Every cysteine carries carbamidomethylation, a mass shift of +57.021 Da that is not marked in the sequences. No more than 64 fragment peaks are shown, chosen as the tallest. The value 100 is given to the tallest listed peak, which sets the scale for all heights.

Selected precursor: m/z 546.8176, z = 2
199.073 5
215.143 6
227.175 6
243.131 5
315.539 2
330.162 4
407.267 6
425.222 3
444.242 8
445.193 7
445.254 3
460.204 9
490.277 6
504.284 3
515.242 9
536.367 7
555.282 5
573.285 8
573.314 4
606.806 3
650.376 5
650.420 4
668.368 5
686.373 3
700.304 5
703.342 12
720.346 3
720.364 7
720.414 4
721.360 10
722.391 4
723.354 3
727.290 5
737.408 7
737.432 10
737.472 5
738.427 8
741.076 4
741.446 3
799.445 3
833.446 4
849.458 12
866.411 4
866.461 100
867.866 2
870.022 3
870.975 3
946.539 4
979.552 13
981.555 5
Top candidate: IIESDKIFK [99%]
Formula: C51H85N11O15
Theoretical neutral mass: 1091.6227 Da
Intensity explained: 51%
Bond coverage: 7 of 8
Measured neutral mass: 1091.621 Da
Order not shown by the fragments: D5-K6
Ion assignments: b2 227.175 | y3 407.267 | y7-NH3^2+ 425.222 | internal SDKI 444.242 | internal IESD 445.193 | internal ESDK 460.204 | y8^2+ 490.277 | internal DKIF 504.284 | y5 650.376 | b6-H2O 668.368 | b6 686.373 | y6 737.408 | b7 799.445 | y7 866.461 | b8 946.539 | y8 979.552

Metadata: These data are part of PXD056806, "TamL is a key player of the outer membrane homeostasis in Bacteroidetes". Taxonomy: Flavobacterium johnsoniae. Digest: trypsin. The instrument in this experiment was timsTOF Pro.